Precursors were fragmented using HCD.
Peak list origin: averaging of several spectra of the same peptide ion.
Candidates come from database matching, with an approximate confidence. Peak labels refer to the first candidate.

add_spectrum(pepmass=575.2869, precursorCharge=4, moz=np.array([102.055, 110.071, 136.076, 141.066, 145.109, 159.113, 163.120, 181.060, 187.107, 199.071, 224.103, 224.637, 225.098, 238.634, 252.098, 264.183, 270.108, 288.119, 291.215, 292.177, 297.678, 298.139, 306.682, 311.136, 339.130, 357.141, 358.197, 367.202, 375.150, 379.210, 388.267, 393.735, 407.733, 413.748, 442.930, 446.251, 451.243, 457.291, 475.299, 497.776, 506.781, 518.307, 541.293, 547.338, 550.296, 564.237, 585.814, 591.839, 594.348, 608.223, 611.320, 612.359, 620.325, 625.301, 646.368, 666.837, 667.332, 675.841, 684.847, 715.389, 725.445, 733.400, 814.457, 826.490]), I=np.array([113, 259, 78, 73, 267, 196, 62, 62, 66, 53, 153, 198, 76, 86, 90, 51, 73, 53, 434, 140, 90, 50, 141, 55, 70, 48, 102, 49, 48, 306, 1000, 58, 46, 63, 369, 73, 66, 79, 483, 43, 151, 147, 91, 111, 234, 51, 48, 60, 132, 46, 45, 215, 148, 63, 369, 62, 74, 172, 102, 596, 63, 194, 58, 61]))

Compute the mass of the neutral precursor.
Take the m/z, subtract 1.00728, multiply what remains by 4, and you get 2297.118 Da.

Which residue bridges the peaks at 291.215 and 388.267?
A gap of 97.052 fits proline (P), residue mass 97.053.

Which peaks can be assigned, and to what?
102.055 imm. E, 110.071 imm. H, 145.109 cleaved tag, 159.113 internal-SV-28, 187.107 internal-SV, 225.098 internal-HS, 264.183 a1, 270.108 internal-GET-18, 288.119 internal-GET, 291.215 y1, 292.177 b1, 297.678 y4-18^2, 306.682 y4^2, 367.202 y9^3, 375.150 internal-SGET, 379.210 b2, 388.267 y2, 413.748 y6^2, 457.291 y3-18, 475.299 y3, 497.776 y8-18^2, 506.781 y8^2, 541.293 y9-18^2, 550.296 y9^2, 585.814 y10^2, 594.348 y4-18, 612.359 y4, 620.325 y11-98^2, 646.368 b5, 684.847 y12-98^2, 715.389 b6-18, 725.445 y5, 733.400 b6, 814.457 b7-18, 826.490 y6

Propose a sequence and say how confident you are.
[+144.1021]-FSPVASVES[+79.9663]ASGETLHSPK[+144.1021]
Probability correct: 0.85
Could also be: [+144.1021]-FSPVASVESAS[+79.9663]GETLHSPK[+144.1021] (prob. 0.10)
The doubt is over which residue is modified.

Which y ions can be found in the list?
y1, y2, y3, y4, y5, y6, y8, y9 and y10.

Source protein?
Alpha-2-HS-glycoprotein (Ahsg, P29699), residues 304 to 322.

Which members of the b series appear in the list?
b1, b2, b5 and b6.